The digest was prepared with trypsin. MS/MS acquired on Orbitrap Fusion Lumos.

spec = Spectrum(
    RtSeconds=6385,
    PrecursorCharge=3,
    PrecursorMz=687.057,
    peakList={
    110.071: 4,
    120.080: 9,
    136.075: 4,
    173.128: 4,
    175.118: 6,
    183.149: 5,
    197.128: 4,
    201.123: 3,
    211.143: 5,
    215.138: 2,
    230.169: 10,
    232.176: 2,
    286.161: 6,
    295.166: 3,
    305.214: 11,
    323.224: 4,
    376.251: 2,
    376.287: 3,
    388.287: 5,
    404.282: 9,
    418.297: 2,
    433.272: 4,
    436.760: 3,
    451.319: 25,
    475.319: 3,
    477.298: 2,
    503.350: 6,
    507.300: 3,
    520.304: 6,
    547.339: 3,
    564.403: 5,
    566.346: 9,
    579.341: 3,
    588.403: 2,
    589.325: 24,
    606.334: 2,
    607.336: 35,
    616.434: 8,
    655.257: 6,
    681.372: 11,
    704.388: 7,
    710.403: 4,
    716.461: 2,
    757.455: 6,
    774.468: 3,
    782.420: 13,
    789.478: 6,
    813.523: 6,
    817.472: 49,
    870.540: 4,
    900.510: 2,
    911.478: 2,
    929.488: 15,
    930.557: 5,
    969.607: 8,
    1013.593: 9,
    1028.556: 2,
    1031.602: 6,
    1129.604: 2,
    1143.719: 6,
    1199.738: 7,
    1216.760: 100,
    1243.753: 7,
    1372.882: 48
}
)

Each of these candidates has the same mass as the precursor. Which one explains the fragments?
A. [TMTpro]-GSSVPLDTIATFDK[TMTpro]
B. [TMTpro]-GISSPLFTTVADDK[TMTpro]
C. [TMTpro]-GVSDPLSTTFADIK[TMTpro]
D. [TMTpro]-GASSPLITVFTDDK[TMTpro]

Selected: D, [TMTpro]-GASSPLITVFTDDK[TMTpro].

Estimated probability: 99%
Interpreted peaks: 120.08 -> immonium F, 173.13 -> internal TV-CO, 183.15 -> internal PL-CO, 197.13 -> internal IT-H2O, 201.12 -> internal TV, 211.14 -> internal PL, 215.14 -> internal IT, 305.21 -> tag ion, 433.27 -> b2, 451.32 -> y1, 520.30 -> b3, 566.35 -> y2, 579.34 -> a4, 589.33 -> b4-H2O, 607.34 -> b4, 681.37 -> y3, 704.39 -> b5, 782.42 -> y4, 789.48 -> a6, 817.47 -> b6, 911.48 -> y5-H2O, 929.49 -> y5, 930.56 -> b7, 1013.59 -> b8-H2O, 1028.56 -> y6, 1031.60 -> b8, 1129.60 -> y7